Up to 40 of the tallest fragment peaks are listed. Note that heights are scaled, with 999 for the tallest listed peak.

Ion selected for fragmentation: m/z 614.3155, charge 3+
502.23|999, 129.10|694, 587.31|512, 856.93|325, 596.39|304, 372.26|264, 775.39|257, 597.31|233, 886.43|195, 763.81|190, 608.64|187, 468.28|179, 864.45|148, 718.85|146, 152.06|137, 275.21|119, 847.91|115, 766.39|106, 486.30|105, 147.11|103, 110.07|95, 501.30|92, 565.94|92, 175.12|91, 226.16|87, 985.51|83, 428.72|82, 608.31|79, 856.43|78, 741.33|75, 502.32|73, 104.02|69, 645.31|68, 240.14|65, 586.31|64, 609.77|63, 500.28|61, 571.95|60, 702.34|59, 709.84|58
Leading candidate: KYIEQGHVGGKGSESHK 90%
Formula: C79H125N25O26; Calculated mass: 1839.9228 Da; Error: +1.0 ppm; Share of listed intensity explained: 40%; Precursor neutral mass: 1839.925 Da; Order taken from the database: E4-H7, G9-H16
Ions assigned: immonium H at 110.07, y1-H2O at 129.10, y1 at 147.11, b7++ at 428.72, precursor-H2O+++ at 608.31, precursor-NH3+++ at 608.64, b5-NH3 at 645.31, b6-NH3 at 702.34, y14-H2O++ at 709.84, y14++ at 718.85, y15-H2O++ at 766.39, y15++ at 775.39, b16++ at 847.91, b7 at 856.43, y16++ at 856.93, y9 at 886.43, y10 at 985.51

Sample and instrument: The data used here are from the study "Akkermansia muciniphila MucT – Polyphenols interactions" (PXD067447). The sample is from Akkermansia muciniphila ATCC BAA-835. Experimental condition: strain: MucT (ATCC BAA-835); material: cells; medium: basal medium; treatment: vehicle control; time: 12 h. The proteins underwent trypsin digestion. Fragmentation: HCD; instrument: Orbitrap Exploris 480.